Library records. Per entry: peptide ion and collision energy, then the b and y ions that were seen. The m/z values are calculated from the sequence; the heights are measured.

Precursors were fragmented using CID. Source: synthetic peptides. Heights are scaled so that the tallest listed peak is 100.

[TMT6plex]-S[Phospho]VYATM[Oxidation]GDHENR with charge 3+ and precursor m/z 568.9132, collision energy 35
MZ=175.119|INT=12 (y1+) / MZ=209.606|INT=1 (y3++) / MZ=278.135|INT=53 (y4++) / MZ=289.162|INT=71 (y2+) / MZ=335.649|INT=8 (y5++) / MZ=364.160|INT=23 (y6++) / MZ=397.169|INT=27 (b1+) / MZ=418.204|INT=28 (y3+) / MZ=437.677|INT=29 (y7++) / MZ=488.201|INT=65 (y8++) /
MZ=496.237|INT=15 (b2+) / MZ=523.720|INT=50 (y9++) / MZ=555.263|INT=75 (y4+) / MZ=605.251|INT=20 (y10++) / MZ=644.268|INT=27 (b9++) / MZ=654.786|INT=30 (y11++) / MZ=659.300|INT=82 (b3+) / MZ=670.290|INT=25 (y5+) / MZ=708.789|INT=93 (b10++) / MZ=727.312|INT=100 (y6+) /
MZ=730.337|INT=77 (b4+) / MZ=765.810|INT=20 (b11++) / MZ=831.385|INT=4 (b5+) / MZ=874.347|INT=26 (y7+) / MZ=975.395|INT=7 (y8+) / MZ=978.421|INT=4 (b6+) / MZ=1035.442|INT=3 (b7+) / MZ=1046.432|INT=3 (y9+) / MZ=1150.469|INT=11 (b8+)

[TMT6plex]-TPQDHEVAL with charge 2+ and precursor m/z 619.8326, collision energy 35
MZ=331.218|INT=1 (b1+) / MZ=404.711|INT=7 (b5++) / MZ=469.232|INT=65 (b6++) / MZ=518.767|INT=97 (b7++) / MZ=554.285|INT=100 (b8++) / MZ=556.329|INT=3 (b3+) / MZ=568.309|INT=2 (y5+) / MZ=671.356|INT=7 (b4+) / MZ=808.415|INT=3 (b5+) / MZ=908.447|INT=1 (y8+) /
MZ=937.458|INT=2 (b6+)

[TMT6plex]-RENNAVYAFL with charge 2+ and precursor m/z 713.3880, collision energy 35
MZ=279.170|INT=5 (y2+) / MZ=386.271|INT=1 (b1+) / MZ=407.722|INT=9 (b5++) / MZ=457.256|INT=20 (b6++) / MZ=513.271|INT=1 (y4+) / MZ=515.314|INT=2 (b2+) / MZ=538.788|INT=51 (b7++) / MZ=574.307|INT=100 (b8++) / MZ=629.357|INT=1 (b3+) / MZ=647.841|INT=38 (b9++) /
MZ=743.400|INT=2 (b4+) / MZ=797.419|INT=2 (y7+) / MZ=814.437|INT=5 (b5+) / MZ=913.505|INT=18 (b6+) / MZ=1076.569|INT=8 (b7+) / MZ=1147.606|INT=16 (b8+)

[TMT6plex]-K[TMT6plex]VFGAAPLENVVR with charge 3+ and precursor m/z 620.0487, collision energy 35
MZ=175.119|INT=2 (y1+) / MZ=274.187|INT=2 (y2+) / MZ=294.218|INT=17 (b1++) / MZ=343.752|INT=28 (b2++) / MZ=373.256|INT=1 (y3+) / MZ=413.743|INT=11 (y7++) / MZ=417.286|INT=41 (b3++) / MZ=445.797|INT=51 (b4++) / MZ=481.315|INT=75 (b5++) / MZ=487.299|INT=41 (y4+) /
MZ=513.291|INT=1 (y10++) / MZ=516.834|INT=100 (b6++) / MZ=565.360|INT=8 (b7++) / MZ=586.825|INT=3 (y11++) / MZ=587.428|INT=5 (b1+) / MZ=621.902|INT=5 (b8++) / MZ=686.497|INT=92 (b2+) / MZ=729.425|INT=16 (y6+) / MZ=743.445|INT=61 (b10++) / MZ=792.979|INT=32 (b11++) /
MZ=826.478|INT=93 (y7+) / MZ=833.565|INT=5 (b3+) / MZ=842.514|INT=12 (b12++) / MZ=890.586|INT=3 (b4+) / MZ=897.515|INT=19 (y8+) / MZ=961.624|INT=11 (b5+) / MZ=968.552|INT=7 (y9+) / MZ=1025.574|INT=28 (y10+) / MZ=1032.661|INT=27 (b6+) / MZ=1172.642|INT=15 (y11+) /
MZ=1242.797|INT=1 (b8+) / MZ=1271.711|INT=6 (y12+)

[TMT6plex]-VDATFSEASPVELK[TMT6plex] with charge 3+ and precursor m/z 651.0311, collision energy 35
MZ=329.239|INT=2 (b1+) / MZ=359.239|INT=2 (y4++) / MZ=376.276|INT=73 (y1+) / MZ=407.765|INT=100 (y5++) / MZ=451.281|INT=31 (y6++) / MZ=486.800|INT=4 (y7++) / MZ=489.360|INT=44 (y2+) / MZ=515.303|INT=4 (b3+) / MZ=551.321|INT=4 (y8++) / MZ=594.837|INT=11 (y9++) /
MZ=616.350|INT=6 (b4+) / MZ=618.402|INT=66 (y3+) / MZ=668.372|INT=6 (y10++) / MZ=717.471|INT=18 (y4+) / MZ=718.895|INT=5 (y11++) / MZ=763.419|INT=16 (b5+) / MZ=814.524|INT=77 (y5+) / MZ=850.451|INT=6 (b6+) / MZ=901.556|INT=16 (y6+) / MZ=972.593|INT=3 (y7+) /
MZ=979.493|INT=13 (b7+) / MZ=1050.531|INT=20 (b8+) / MZ=1137.562|INT=51 (b9+)

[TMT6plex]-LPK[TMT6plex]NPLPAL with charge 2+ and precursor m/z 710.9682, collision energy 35
MZ=300.192|INT=8 (y3+) / MZ=343.254|INT=14 (b1+) / MZ=456.308|INT=11 (b4++) / MZ=491.318|INT=2 (y7++) / MZ=504.834|INT=15 (b5++) / MZ=510.329|INT=1 (y5+) / MZ=539.845|INT=3 (y8++) / MZ=561.376|INT=100 (b6++) / MZ=609.902|INT=3 (b7++) / MZ=645.421|INT=32 (b8++) /
MZ=797.565|INT=2 (b3+) / MZ=911.608|INT=8 (b4+) / MZ=1078.682|INT=26 (y8+) / MZ=1121.745|INT=16 (b6+)

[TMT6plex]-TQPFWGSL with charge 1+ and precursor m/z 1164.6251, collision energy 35
MZ=331.218|INT=4 (b1+) / MZ=459.276|INT=68 (b2+) / MZ=462.235|INT=4 (y4+) / MZ=556.329|INT=6 (b3+) / MZ=609.303|INT=1 (y5+) / MZ=703.398|INT=70 (b4+) / MZ=706.356|INT=27 (y6+) / MZ=834.414|INT=7 (y7+) / MZ=889.477|INT=100 (b5+) / MZ=946.498|INT=61 (b6+) /
MZ=1033.530|INT=76 (b7+)

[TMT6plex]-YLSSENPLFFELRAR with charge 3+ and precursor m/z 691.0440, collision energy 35
MZ=246.156|INT=5 (y2+) / MZ=258.174|INT=26 (y4++) / MZ=322.696|INT=3 (y5++) / MZ=393.234|INT=19 (b1+) / MZ=396.230|INT=10 (y6++) / MZ=402.257|INT=2 (y3+) / MZ=469.764|INT=6 (y7++) / MZ=506.318|INT=16 (b2+) / MZ=515.341|INT=11 (y4+) / MZ=526.306|INT=1 (y8++) /
MZ=574.832|INT=22 (y9++) / MZ=593.350|INT=16 (b3+) / MZ=631.854|INT=80 (y10++) / MZ=644.384|INT=9 (y5+) / MZ=680.382|INT=11 (b4+) / MZ=696.375|INT=1 (y11++) / MZ=739.891|INT=4 (y12++) / MZ=783.407|INT=33 (y13++) / MZ=791.452|INT=25 (y6+) / MZ=809.424|INT=48 (b5+) /
MZ=839.949|INT=52 (y14++) / MZ=913.488|INT=44 (b13++) / MZ=923.467|INT=100 (b6+) / MZ=938.521|INT=21 (y7+) / MZ=949.006|INT=44 (b14++) / MZ=1020.520|INT=1 (b7+) / MZ=1051.605|INT=3 (y8+) / MZ=1133.604|INT=10 (b8+) / MZ=1148.657|INT=3 (y9+) / MZ=1280.672|INT=3 (b9+) /
MZ=1556.783|INT=7 (b11+)

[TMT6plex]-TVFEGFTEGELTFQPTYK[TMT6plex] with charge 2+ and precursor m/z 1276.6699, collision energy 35
MZ=376.276|INT=8 (y1+) / MZ=430.286|INT=9 (b2+) / MZ=539.339|INT=13 (y2+) / MZ=577.355|INT=12 (b3+) / MZ=640.387|INT=5 (y3+) / MZ=678.374|INT=5 (y9++) / MZ=706.397|INT=29 (b4+) / MZ=737.440|INT=100 (y4+) / MZ=763.419|INT=14 (b5+) / MZ=865.498|INT=17 (y5+) /
MZ=910.487|INT=19 (b6+) / MZ=1011.535|INT=15 (b7+) / MZ=1012.567|INT=28 (y6+) / MZ=1111.565|INT=1 (y17++) / MZ=1113.614|INT=27 (y7+) / MZ=1140.578|INT=30 (b8+) / MZ=1197.599|INT=10 (b9+) / MZ=1226.698|INT=23 (y8+) / MZ=1326.641|INT=30 (b10+) / MZ=1355.741|INT=4 (y9+) /
MZ=1412.762|INT=32 (y10+) / MZ=1439.726|INT=26 (b11+) / MZ=1540.773|INT=17 (b12+) / MZ=1541.805|INT=23 (y11+) / MZ=1642.853|INT=18 (y12+) / MZ=1687.842|INT=10 (b13+) / MZ=1789.921|INT=6 (y13+) / MZ=1815.900|INT=53 (b14+) / MZ=1846.943|INT=20 (y14+) / MZ=1975.985|INT=7 (y15+)

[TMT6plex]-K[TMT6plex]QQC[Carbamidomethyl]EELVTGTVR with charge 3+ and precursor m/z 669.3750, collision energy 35
MZ=294.218|INT=7 (b1++) / MZ=358.247|INT=14 (b2++) / MZ=375.235|INT=2 (y3+) / MZ=422.276|INT=22 (b3++) / MZ=432.257|INT=10 (y4+) / MZ=502.292|INT=14 (b4++) / MZ=533.304|INT=26 (y5+) / MZ=566.813|INT=45 (b5++) / MZ=582.290|INT=3 (y10++) / MZ=587.428|INT=8 (b1+) /
MZ=631.334|INT=100 (b6++) / MZ=632.373|INT=32 (y6+) / MZ=646.319|INT=1 (y11++) / MZ=687.876|INT=78 (b7++) / MZ=715.487|INT=5 (b2+) / MZ=737.410|INT=59 (b8++) / MZ=745.457|INT=33 (y7+) / MZ=787.934|INT=25 (b9++) / MZ=816.445|INT=14 (b10++) / MZ=843.545|INT=3 (b3+) /
MZ=866.969|INT=23 (b11++) / MZ=874.499|INT=25 (y8+) / MZ=916.503|INT=23 (b12++) / MZ=1003.576|INT=15 (b4+) / MZ=1163.573|INT=14 (y10+) / MZ=1261.661|INT=1 (b6+) / MZ=1291.631|INT=3 (y11+) / MZ=1374.745|INT=1 (b7+) / MZ=1419.690|INT=5 (y12+)

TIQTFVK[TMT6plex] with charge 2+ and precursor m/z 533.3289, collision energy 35
MZ=215.139|INT=3 (b2+) / MZ=343.198|INT=8 (b3+) / MZ=376.276|INT=50 (y1+) / MZ=426.263|INT=48 (y5++) / MZ=444.245|INT=8 (b4+) / MZ=475.344|INT=100 (y2+) / MZ=482.805|INT=4 (y6++) / MZ=591.314|INT=42 (b5+) / MZ=622.413|INT=12 (y3+) / MZ=690.382|INT=24 (b6+) /
MZ=723.460|INT=17 (y4+) / MZ=851.519|INT=5 (y5+)